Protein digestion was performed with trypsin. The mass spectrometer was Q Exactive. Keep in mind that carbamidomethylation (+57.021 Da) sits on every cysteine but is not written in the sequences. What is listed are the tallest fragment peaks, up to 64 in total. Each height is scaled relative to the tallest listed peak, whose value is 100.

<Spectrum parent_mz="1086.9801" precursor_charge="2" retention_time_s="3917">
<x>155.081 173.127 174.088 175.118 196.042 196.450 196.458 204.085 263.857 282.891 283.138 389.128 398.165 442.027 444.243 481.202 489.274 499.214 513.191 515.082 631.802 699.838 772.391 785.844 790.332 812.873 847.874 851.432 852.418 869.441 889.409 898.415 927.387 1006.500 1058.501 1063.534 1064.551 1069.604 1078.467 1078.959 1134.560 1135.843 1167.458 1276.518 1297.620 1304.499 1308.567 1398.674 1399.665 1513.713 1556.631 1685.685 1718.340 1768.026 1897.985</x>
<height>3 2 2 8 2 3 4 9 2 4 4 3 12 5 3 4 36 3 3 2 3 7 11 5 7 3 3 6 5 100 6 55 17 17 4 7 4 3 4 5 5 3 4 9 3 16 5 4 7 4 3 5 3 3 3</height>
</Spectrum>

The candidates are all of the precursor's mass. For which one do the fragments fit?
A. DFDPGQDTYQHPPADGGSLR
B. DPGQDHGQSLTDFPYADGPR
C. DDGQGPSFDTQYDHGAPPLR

Option A, DFDPGQDTYQHPPADGGSLR. In terms of matched b and y ions, the counts are 12 for A, 3 for B and 1 for C.

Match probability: 0.99
Marked peaks: internal-PG = 155.081, y(1)+ = 175.118, internal-PGQ = 283.138, internal-DPGQ = 398.165, y(5)+ = 489.274, internal-PGQDT = 499.214, y(13)++ = 699.838, y(8)+ = 772.391, y(15)-NH3++ = 812.873, y(9)-H2O+ = 851.432, y(9)-NH3+ = 852.418, y(9)+ = 869.441, y(17)-H2O++ = 889.409, y(17)++ = 898.415, y(10)+ = 1006.500, precursor-NH3++ = 1078.467, precursor-NH3++ iso1 = 1078.959, y(11)+ = 1134.560, b(10)+ = 1167.458, a(11)+ = 1276.518, y(12)+ = 1297.620, b(11)+ = 1304.499, y(13)+ = 1398.674